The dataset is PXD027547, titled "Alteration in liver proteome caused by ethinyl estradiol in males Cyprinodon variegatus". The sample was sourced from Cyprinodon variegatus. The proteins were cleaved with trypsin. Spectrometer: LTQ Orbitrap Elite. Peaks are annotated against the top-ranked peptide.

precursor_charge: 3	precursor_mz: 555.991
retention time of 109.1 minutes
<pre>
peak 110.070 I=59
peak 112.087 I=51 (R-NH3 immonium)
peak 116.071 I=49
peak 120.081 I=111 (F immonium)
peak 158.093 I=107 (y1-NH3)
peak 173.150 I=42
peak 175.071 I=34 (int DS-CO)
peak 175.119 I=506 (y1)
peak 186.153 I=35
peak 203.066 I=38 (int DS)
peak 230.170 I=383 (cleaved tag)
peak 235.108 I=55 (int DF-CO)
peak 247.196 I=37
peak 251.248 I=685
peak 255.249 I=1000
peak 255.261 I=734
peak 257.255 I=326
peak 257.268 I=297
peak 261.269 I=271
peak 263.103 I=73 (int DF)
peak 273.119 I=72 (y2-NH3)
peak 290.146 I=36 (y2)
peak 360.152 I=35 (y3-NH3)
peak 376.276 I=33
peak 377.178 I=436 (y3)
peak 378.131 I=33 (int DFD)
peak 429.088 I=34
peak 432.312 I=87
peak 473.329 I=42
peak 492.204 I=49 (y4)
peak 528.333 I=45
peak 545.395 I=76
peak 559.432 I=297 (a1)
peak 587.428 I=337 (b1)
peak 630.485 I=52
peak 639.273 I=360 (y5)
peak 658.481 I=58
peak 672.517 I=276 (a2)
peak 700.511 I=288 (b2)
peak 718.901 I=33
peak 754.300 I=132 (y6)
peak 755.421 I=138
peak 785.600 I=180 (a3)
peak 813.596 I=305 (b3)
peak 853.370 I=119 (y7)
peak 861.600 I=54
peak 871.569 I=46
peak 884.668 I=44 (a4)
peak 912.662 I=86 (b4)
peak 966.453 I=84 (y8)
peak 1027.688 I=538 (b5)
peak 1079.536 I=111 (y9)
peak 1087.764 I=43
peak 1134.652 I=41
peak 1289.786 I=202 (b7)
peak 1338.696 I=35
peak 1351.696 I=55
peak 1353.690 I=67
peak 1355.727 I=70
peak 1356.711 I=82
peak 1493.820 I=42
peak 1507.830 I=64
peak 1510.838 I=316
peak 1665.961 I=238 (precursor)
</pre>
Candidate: [+229.1629]-K[+229.1629]LLVDFDSDR
Match confidence: confident
Molecular formula: C69[13C]8H126N16[15N]2O22
Calculated monoisotopic mass: 1664.9503 Da
Bond coverage: 9 of 9
Protein: protein-glutamine gamma-glutamyltransferase (A0A3Q2CZ39)
Species: Cyprinodon variegatus
Observed mass: 1664.951 Da